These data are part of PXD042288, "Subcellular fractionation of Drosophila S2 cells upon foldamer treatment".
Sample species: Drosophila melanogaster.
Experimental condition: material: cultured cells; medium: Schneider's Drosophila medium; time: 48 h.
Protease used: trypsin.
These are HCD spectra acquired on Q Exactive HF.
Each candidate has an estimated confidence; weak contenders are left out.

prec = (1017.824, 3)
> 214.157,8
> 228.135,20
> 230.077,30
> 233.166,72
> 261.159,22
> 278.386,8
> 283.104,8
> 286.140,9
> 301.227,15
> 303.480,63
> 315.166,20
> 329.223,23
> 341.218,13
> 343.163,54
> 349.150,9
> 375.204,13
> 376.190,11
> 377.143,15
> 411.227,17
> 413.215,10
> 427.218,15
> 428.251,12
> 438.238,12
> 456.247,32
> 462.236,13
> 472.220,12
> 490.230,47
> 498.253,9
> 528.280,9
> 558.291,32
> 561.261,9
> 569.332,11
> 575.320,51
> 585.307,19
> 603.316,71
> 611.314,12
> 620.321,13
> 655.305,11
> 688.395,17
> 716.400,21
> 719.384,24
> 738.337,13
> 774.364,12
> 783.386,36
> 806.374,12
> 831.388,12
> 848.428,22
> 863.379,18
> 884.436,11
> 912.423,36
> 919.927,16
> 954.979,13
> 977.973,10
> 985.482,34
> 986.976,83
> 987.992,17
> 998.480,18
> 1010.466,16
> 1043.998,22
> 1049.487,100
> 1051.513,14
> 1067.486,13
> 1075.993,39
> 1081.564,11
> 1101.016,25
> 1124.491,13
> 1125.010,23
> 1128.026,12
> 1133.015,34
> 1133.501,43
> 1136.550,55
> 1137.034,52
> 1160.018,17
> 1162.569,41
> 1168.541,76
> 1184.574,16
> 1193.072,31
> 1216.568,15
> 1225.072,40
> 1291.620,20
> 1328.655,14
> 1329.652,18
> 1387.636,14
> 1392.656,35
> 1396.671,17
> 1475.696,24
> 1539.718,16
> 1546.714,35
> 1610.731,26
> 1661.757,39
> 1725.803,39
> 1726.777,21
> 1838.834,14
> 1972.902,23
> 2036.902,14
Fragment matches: 620.321 (y5+) | 783.386 (y6+ +Y) | 912.423 (y7+ +E) | 1049.487 (y8+ +H) | 1162.569 (y9+ +I) | 1291.620 (y10+ +E) | 1392.656 (y11+ +T) | 1539.718 (y12+ +M(ox)) | 1610.731 (y13+ +A) | 863.379 (y14++ +D) | 1838.834 (y15+ +L) | 919.927 (y15++) | 2036.902 (y17+ +PT) | 1075.993 (y18++ +N) | 1133.015 (y19++ +N) | 1168.541 (y20++ +A) | 1225.072 (y21++ +I) | 261.159 (b2+ +FL) | 376.190 (b3+ +D) | 490.230 (b5+ +GG) | 603.316 (b6+ +L) | 716.400 (b7+ +I) | 1216.568 (b22++) | 719.384 (y6-CH4SO+) | 848.428 (y7-CH4SO+) | 985.482 (y8-CH4SO+) | 1328.655 (y11-CH4SO+) | 1475.696 (y12-CH4SO+) | 1661.757 (y14-CH4SO+) | 831.388 (y14-CH4SO++) | 1010.466 (y17-NH3++) | 1043.998 (y18-CH4SO++) | 1067.486 (y18-NH3++) | 1101.016 (y19-CH4SO++) | 1124.491 (y19-NH3++) | 1160.018 (y20-NH3++) | 1193.072 (y21-CH4SO++) | 1329.652 (y24-H2O++) | 1387.636 (y25-NH3++) | 472.220 (b5-H2O+) | 585.307 (b6-H2O+) | 884.436 (b9-NH3+) | 998.480 (b10-NH3+) | 233.166 (a2+) | 462.236 (a5+) | 575.320 (a6+) | 228.135 (int GGL) | 230.077 (int DGG) | 286.140 (int LDG) | 341.218 (int GGLI) | 343.163 (int LDGG) | 413.215 (int IANN) | 427.218 (int PTLD) | 498.253 (int PTLDA)
Proposed sequence: FLDGGLIANNPTLDAM(ox)TEIHEYNM(ox)ALR [almost certain, 99%]
Mods: oxidation on M16 and oxidation on M24
Explained intensity: 62%
Backbone bonds with an ion: 19 of 26
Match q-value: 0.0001
Order taken from the database: F1-L2, P11-T12, N23-R27